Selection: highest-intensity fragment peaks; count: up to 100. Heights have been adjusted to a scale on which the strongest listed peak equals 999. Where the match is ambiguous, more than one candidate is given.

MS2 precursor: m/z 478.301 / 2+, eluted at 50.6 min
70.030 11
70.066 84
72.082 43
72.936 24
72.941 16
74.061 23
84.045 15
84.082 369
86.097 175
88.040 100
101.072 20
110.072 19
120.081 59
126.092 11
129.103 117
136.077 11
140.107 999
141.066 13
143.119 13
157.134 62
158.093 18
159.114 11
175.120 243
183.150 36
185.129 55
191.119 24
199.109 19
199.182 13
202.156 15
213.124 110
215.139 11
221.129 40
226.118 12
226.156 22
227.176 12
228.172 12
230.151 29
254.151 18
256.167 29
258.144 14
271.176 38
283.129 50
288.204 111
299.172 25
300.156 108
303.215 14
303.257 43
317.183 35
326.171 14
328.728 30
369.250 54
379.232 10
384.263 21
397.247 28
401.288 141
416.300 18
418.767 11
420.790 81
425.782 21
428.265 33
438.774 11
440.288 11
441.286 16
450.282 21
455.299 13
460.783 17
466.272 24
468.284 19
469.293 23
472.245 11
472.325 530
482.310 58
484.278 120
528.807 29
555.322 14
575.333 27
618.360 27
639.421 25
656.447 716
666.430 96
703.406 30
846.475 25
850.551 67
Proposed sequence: DK[Propionyl]K[Propionyl]ALLR [strong, 85%] / DK[Propionyl]K[Propionyl]ALIR [very weak, 5%]
Chemical formula: C43H78N12O12 | Calculated mass: 954.5862 Da | Share of listed intensity explained: 49% | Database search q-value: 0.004
Marked peaks (best match): y5 656.447; y4 472.325; y1 175.120; imm L/I 86.097; y3 401.288; b3 484.278; y2 288.204; b2 300.156; a1 88.040; y6++ 420.790; internal AL-CO 157.134; internal AL 185.129; internal K[Propionyl]K[Propionyl] 369.250; b2-NH3 283.129; y2-NH3 271.176; y5++ 328.728; internal K[Propionyl]A 256.167; y5-NH3 639.421; b3-H2O 466.272; precursor-H2O++ 469.293; y3-NH3 384.263; y1-NH3 158.093; y4-NH3 455.299; internal LL-CO 199.182; internal K[Propionyl]A-CO 228.172; internal LL 227.176; internal K[Propionyl]K[Propionyl]A 440.288

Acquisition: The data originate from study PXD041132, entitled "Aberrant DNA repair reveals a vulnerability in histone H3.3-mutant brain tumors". Sample species: Homo sapiens. The sample: strain: U2OS; material: cells (histone gel bands from total extract). The protein sample was treated with trypsin for digestion. Instrument: Q Exactive HF; fragmentation: HCD.